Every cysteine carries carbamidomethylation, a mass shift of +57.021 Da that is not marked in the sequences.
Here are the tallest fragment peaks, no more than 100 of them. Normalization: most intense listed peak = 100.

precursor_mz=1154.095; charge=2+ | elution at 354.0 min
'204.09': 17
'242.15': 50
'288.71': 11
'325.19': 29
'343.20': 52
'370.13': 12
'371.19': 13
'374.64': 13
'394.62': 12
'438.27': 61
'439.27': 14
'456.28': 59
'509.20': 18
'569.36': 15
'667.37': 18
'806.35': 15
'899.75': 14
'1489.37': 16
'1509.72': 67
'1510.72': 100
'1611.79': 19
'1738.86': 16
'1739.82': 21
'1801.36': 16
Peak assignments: 242.15 is b2; 325.19 is b3-H2O; 343.20 is b3; 438.27 is b4-H2O; 456.28 is b4; 509.20 is y4; 569.36 is b5; 1509.72 is y13; 1510.72 is y13 isotope
Proposed peptide: IQTLIGATPLLNGEYTIDCSK (90%)
Mods: only the fixed ones
Explained intensity: 66%
Protein match: Peptidase A1 domain-containing protein (TRIADDRAFT_36909, B3RJC6)
Measured neutral mass: 2306.175 Da
Order not shown by the fragments: I1-Q2, G6-T8, P9-I17, D18-K21

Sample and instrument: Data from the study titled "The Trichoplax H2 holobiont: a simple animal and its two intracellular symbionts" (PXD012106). The sample was sourced from Trichoplax sp. H2. Sample details: material: whole animals. The enzyme used for digestion was trypsin. Acquisition details: instrument Q Exactive, fragmentation HCD.